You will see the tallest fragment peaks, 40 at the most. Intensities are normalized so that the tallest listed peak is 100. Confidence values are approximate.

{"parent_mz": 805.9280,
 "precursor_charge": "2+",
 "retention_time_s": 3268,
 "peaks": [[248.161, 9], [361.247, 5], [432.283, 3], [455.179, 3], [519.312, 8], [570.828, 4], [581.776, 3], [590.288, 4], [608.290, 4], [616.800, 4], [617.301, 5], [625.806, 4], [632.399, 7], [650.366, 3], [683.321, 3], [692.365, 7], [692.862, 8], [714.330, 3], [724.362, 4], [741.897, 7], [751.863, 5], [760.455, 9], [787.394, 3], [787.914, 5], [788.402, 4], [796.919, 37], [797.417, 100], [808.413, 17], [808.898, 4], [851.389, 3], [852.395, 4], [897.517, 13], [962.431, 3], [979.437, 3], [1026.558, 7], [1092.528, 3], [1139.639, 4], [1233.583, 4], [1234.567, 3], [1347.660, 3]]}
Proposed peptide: no confident match
Precursor neutral mass: 1609.841 Da

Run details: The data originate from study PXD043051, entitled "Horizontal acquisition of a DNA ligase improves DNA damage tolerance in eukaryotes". The sample was obtained from Adineta vaga. Recorded for this sample: material: whole animal soluble protein extract. Cleavage enzyme: trypsin. Instrument: timsTOF Pro.